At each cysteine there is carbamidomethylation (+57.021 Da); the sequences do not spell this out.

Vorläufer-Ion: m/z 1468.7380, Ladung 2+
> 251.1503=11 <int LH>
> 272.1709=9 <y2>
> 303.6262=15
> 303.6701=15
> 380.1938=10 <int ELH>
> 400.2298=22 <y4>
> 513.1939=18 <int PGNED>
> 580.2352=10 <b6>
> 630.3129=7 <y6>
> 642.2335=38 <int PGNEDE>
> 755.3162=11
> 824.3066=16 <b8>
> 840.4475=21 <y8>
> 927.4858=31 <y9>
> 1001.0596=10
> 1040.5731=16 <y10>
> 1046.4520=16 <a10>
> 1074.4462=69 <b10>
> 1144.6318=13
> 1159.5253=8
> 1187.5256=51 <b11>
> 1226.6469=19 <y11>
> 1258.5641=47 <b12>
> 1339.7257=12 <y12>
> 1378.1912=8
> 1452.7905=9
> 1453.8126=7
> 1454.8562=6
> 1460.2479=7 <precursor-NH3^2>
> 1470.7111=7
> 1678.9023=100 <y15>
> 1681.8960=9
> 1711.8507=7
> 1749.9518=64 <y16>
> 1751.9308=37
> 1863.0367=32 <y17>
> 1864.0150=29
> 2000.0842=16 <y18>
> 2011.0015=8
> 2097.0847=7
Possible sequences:
  (pyro)-QAPGNEDELHLAPELLWLSPLTEGAPR (confidence 99%)
Elemental formula: C132H202N34O42 | Monoisotopic mass: 2935.4716 Da | Precursor error: -3.5 ppm | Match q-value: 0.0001 | Protein match: Kinesin-like protein KIF7 (KIF7, Q2M1P5) | Organism: Homo sapiens

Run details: Species listed for the study: Caenorhabditis elegans and Homo sapiens. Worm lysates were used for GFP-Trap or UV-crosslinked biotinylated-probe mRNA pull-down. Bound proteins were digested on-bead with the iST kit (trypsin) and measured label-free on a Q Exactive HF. The protein sample was treated with trypsin for digestion. Fragmentation: HCD; instrument: Q Exactive HF.